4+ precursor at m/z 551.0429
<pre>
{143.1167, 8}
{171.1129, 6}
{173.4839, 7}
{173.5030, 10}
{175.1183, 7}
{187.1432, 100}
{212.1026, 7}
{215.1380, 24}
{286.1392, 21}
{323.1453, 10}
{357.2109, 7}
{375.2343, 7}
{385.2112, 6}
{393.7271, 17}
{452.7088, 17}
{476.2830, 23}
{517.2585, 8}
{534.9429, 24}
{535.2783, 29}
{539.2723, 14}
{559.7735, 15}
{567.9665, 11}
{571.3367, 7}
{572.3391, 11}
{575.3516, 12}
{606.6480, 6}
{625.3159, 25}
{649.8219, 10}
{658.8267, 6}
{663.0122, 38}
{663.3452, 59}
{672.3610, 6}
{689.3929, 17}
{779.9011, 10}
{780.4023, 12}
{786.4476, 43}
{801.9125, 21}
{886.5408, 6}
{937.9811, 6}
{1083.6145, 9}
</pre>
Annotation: 175.1183 -> y1 +R, 375.2343 -> y3 +VT, 476.2830 -> y4 +T, 575.3516 -> y5 +V, 689.3929 -> y6 +N, 786.4476 -> y7 +P, 393.7271 -> y7^2, 1083.6145 -> y10 +PTV, 801.9125 -> y15^2, 215.1380 -> b2 +TL, 672.3610 -> y6-NH3, 385.2112 -> y7-NH3^2, 187.1432 -> a2, 143.1167 -> internal-LG-CO, 171.1129 -> internal-LG, 212.1026 -> internal-PN, 286.1392 -> internal-LGD
Rank 1: TLLGDVPVVADPTVPNVTVTR + a calcium ion in place of two protons (+37.947 Da) (site open) (40%)
Measured neutral mass: 2200.142 Da

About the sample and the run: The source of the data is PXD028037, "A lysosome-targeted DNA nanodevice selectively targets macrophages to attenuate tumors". Sample organism: Mus musculus. The digestion used trypsin. Acquisition: HCD on Orbitrap Fusion Lumos.